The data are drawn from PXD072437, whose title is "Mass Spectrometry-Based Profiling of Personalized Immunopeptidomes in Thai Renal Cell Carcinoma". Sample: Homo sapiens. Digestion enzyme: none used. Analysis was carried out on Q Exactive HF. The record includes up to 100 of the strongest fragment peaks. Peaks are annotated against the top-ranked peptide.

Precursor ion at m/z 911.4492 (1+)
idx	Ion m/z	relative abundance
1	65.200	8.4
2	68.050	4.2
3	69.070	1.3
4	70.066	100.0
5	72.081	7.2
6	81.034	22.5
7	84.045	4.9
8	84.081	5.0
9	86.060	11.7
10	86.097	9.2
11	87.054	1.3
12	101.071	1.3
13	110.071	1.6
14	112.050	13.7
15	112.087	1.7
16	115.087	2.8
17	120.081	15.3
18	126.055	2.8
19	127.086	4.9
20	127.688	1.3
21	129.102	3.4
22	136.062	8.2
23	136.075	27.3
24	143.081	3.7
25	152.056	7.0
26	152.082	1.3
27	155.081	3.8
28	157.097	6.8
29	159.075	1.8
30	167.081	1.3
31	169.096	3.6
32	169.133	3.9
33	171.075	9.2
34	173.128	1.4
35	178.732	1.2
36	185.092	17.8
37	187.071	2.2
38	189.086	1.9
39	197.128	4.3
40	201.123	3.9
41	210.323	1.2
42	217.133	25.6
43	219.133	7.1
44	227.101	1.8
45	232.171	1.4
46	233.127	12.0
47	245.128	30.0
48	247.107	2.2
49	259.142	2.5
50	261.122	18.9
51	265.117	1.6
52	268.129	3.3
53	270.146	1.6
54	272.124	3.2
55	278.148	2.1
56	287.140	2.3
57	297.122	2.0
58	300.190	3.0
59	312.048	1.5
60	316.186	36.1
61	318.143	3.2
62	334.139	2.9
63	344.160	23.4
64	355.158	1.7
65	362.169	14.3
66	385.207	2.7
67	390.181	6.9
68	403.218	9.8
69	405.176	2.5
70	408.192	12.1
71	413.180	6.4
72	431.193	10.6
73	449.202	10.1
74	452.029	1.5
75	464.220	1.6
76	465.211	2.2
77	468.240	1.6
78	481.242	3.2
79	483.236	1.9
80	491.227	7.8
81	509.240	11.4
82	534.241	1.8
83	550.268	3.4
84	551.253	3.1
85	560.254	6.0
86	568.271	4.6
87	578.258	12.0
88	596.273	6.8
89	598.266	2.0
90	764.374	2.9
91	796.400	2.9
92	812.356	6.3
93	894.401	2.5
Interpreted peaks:
* 219.133 = y2 +SL
* 316.186 = y3 +P
* 403.218 = y4 +S
* 764.374 = y7 +PYT
* 245.128 = b2 +FP
* 408.192 = b3 +Y
* 509.240 = b4 +T
* 596.273 = b5 +S
* 201.123 = y2-H2O
* 385.207 = y4-H2O
* 491.227 = b4-H2O
* 578.258 = b5-H2O
* 217.133 = a2
* 481.242 = a4
* 568.271 = a5
* 157.097 = internal SP-CO
* 167.081 = internal SP-H2O
* 171.075 = internal TS-H2O
* 185.092 = internal SP
* 189.086 = internal TS
* 233.127 = internal PY-CO
* 247.107 = internal YT-H2O
* 261.122 = internal PY
* 265.117 = internal YT
* 272.124 = internal SPS
* 344.160 = internal PYT-H2O
* 362.169 = internal PYT
* 449.202 = internal PYTS
* 70.066 = imm(P)
* 86.097 = imm(L/I)
* 120.081 = imm(F)
* 136.075 = imm(Y)
Best candidate: FPYTSPSL 99%
Modified residues: none
Calculated mass: 910.4436 Da
Bonds covered: 6 of 7
Protein: Fanconi anemia group C protein (FANCC, Q00597)
Protein positions: 341-348
Observed mass: 910.442 Da
Residues the ladder does not order: S7-L8